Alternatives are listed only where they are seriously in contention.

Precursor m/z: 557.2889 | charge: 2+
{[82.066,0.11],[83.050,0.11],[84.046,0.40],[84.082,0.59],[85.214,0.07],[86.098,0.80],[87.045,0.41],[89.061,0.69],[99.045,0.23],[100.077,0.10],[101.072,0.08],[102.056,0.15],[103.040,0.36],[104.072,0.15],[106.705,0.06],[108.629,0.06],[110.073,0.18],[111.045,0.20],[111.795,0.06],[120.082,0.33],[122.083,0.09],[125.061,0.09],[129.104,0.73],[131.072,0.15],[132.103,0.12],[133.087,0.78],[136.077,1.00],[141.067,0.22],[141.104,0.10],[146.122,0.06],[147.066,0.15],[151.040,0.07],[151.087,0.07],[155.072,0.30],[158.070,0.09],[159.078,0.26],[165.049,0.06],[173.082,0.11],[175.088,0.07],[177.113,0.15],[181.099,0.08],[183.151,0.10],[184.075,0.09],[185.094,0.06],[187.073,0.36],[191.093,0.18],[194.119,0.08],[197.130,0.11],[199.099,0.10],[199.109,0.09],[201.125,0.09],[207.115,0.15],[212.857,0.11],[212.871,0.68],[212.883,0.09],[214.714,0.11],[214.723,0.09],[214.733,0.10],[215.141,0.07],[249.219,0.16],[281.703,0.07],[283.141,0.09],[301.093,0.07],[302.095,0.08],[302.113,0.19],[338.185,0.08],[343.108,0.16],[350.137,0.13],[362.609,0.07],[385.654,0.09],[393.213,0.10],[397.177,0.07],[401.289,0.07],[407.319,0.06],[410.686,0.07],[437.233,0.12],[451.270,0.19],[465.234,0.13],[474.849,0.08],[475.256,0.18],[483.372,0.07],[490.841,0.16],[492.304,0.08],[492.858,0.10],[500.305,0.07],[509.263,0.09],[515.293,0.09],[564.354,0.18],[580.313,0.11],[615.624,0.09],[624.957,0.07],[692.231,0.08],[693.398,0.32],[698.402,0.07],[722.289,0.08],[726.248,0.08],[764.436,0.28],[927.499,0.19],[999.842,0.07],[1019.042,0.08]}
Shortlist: {"GEYAELYRL": "99%"}
Theoretical neutral mass: 1112.5502 Da
Precursor error: +11.7 ppm
Matched intensity: 26%
Bond coverage: 6 of 8
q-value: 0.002
From protein: Homeobox protein SIX5 (SIX5, Q8N196)
Location: 138-146
Taxon: Homo sapiens
Measured neutral mass: 1112.563 Da
Residues whose order the peaks leave open: G1-E2, Y7-R8
Ion assignments: 84.046 is imm(E-H2O), 86.098 is imm(L/I), 102.056 is imm(E), 132.103 is y1+, 136.077 is imm(Y), 159.078 is a2+, 187.073 is b2+, 350.137 is b3+, 451.270 is y3+, 564.354 is y4+, 693.398 is y5+, 764.436 is y6+, 927.499 is y7+

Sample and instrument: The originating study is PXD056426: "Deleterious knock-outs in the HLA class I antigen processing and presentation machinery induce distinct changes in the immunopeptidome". Sample origin: Homo sapiens. The sample: strain: HAP1; material: cultured cells; extract: HLA class I immunopeptides (W6/32 immunoprecipitation). Note that the peptides were measured with no protease digestion. Instrument: Q Exactive HF; fragmentation: HCD.